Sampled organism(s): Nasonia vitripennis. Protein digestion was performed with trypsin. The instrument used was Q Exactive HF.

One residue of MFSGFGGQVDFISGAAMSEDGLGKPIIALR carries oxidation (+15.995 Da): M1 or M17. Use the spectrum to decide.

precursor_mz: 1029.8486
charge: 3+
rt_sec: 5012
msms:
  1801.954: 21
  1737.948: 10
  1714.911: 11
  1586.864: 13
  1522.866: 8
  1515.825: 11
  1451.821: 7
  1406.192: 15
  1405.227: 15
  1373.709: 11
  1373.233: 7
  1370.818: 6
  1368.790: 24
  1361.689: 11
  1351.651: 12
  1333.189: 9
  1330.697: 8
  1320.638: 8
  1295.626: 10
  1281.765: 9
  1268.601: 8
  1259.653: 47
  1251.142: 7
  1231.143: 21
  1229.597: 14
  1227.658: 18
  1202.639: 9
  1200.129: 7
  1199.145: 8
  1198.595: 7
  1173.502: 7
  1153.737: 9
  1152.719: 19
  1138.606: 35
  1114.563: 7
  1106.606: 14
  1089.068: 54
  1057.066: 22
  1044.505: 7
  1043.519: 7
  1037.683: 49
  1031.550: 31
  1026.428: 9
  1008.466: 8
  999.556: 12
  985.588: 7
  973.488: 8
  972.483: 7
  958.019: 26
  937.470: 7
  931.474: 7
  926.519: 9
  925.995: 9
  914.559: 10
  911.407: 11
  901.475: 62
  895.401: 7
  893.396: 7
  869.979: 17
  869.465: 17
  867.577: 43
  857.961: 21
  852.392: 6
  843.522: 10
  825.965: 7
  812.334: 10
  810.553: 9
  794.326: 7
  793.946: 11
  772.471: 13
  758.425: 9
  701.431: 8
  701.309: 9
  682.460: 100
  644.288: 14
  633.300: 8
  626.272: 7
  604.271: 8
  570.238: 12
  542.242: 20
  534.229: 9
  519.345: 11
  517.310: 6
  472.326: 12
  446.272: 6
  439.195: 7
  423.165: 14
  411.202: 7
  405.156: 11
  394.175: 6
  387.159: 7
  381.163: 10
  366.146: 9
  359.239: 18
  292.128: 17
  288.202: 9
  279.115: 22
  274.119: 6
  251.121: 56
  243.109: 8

site: M17 | peptide: MFSGFGGQVDFISGAAM(ox)SEDGLGKPIIALR. The observation of y18++ at 901.475, y21++ at 1089.068 and y25++ at 1259.653 is consistent with M17 and inconsistent with M1.

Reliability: 99%
What each peak is: y2 at 288.202 | y3 at 359.239 | y4 at 472.326 | y6 at 682.460 | y7 at 810.553 | y8 at 867.577 | y10 at 1037.683 | y10++ at 519.345 | y11 at 1152.719 | y12 at 1281.765 | y13 at 1368.790 | y14 at 1515.825 | y14++ at 758.425 | y15 at 1586.864 | y15++ at 793.946 | y17 at 1714.911 | y17++ at 857.961 | y18 at 1801.954 | y18++ at 901.475 | y19++ at 958.019 | y20++ at 1031.550 | y21++ at 1089.068 | y22++ at 1138.606 | y23++ at 1202.639 | y24++ at 1231.143 | y25++ at 1259.653 | y26++ at 1333.189 | y27++ at 1361.689 | y28++ at 1405.227 | b2 at 279.115 | b3 at 366.146 | b4 at 423.165 | b5 at 570.238 | b8 at 812.334 | b9 at 911.407 | b10 at 1026.428 | b11 at 1173.502 | y14-CH4SO at 1451.821 | y15-CH4SO at 1522.866 | y17-CH4SO++ at 825.965 | y18-CH4SO at 1737.948 | y20-CH4SO++ at 999.556 | y21-CH4SO++ at 1057.066 | y22-CH4SO++ at 1106.606 | y24-CH4SO++ at 1199.145 | y25-CH4SO++ at 1227.658 | y25-NH3++ at 1251.142 | b4-H2O at 405.156 | b8-H2O at 794.326 | b9-H2O at 893.396 | b12-H2O at 1268.601 | a2 at 251.121 | a5 at 542.242 | int GGQ at 243.109 | int FSG-H2O at 274.119 | int FSG at 292.128 | int FSGF at 439.195